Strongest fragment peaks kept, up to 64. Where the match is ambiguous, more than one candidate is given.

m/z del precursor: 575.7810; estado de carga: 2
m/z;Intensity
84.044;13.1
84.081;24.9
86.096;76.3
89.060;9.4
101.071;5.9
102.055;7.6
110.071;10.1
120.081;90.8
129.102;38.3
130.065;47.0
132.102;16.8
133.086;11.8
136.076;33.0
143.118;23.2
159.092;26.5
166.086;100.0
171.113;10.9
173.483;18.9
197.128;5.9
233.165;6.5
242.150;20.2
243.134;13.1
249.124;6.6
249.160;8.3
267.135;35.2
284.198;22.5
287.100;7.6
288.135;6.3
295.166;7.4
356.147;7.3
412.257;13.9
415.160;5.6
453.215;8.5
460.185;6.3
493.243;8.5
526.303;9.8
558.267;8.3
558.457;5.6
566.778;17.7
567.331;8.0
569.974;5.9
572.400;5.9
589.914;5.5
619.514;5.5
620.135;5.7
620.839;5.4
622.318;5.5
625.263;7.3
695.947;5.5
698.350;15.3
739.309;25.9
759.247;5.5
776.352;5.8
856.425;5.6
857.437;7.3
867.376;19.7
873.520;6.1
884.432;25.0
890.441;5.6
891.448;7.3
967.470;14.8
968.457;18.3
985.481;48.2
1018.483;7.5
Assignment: GLIQNGDWTF
Confidence in the match: near certain, 99%
Alternatives: nothing close
Molecular formula: C53H75N13O16; Monoisotopic mass: 1149.5455 Da; Precursor error: +1.7 ppm; Explained intensity: 63%; Neutral mass: 1149.547 Da; Order not fixed by the main ion series: G1-L2, G6-D7
Fragment ions:
imm(Q-17): 84.044
imm(L/I): 86.096
imm(Q): 101.071
imm(F): 120.081
a_2: 143.118
imm(W): 159.092
y_1: 166.086
b_2: 171.113
IQ internal: 242.150
y_2-18: 249.124
y_2: 267.135
b_3: 284.198
NGD internal: 287.100
WT internal: 288.135
b_4: 412.257
QNGD internal: 415.160
y_3: 453.215
GDWT internal: 460.185
b_5: 526.303
precursor-18^2: 566.778
y_5: 625.263
b_7: 698.350
y_6: 739.309
y_7: 867.376
b_8: 884.432
b_9-18: 967.470
b_9-17: 968.457
b_9: 985.481

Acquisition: Sample organism: Homo sapiens. Experimental condition: run type: fraction series; strain: SK-N-MC expressing HLA-A*02:01; material: cells; health: Ewing sarcoma; treatment: interferon gamma; dose: 100 IU/mL; time: 24 h; extract: HLA class I peptides (bb7.2 immunoprecipitation); fraction: 10. The samples were not digested with a protease. Spectra from Orbitrap Fusion, fragmentation method HCD.